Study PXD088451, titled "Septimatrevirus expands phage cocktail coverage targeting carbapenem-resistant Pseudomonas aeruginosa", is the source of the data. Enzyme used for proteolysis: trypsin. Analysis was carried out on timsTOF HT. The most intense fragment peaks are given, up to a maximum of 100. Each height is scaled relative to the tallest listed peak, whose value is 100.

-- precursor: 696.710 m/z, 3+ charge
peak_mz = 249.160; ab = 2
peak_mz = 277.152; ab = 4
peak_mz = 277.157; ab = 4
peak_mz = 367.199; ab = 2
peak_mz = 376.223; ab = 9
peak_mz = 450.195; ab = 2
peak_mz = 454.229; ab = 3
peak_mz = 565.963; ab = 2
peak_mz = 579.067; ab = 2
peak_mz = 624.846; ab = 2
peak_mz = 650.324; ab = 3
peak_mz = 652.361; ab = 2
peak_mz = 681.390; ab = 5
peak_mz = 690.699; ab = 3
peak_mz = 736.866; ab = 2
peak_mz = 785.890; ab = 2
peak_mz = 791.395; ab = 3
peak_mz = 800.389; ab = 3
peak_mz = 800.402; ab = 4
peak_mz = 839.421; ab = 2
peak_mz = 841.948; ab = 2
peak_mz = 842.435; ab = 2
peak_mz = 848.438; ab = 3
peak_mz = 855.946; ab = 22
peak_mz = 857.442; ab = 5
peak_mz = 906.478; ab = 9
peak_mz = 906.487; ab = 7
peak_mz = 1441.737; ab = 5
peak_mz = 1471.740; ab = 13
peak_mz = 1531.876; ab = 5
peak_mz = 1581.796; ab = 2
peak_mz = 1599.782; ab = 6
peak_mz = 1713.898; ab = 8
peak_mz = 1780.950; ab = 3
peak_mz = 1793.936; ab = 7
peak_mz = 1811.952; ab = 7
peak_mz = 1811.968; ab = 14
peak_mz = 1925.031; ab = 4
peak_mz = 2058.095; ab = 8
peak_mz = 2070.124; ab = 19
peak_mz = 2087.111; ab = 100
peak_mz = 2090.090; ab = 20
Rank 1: YLVLQGVSPAQLELVSYGK, carrying an aluminium ion in place of three protons (+23.958 Da) at an undetermined site
Certainty: toss-up
Measured neutral mass: 2087.108 Da
Explained peaks:
ion	m/z
y(14)	1471.740
y(17)++	906.478
b(3)	376.223
y(17)-H2O	1793.936
y(17)	1811.952
y(15)	1599.782
y(15)++	800.402
b(2)	277.157
y(18)	1925.031
y(5)++	277.152
prec-H2O+++	690.699
y(16)-NH3++	848.438
y(4)	454.229
y(15)-H2O++	791.395
a(2)	249.160
y(3)	367.199
y(15)-H2O	1581.796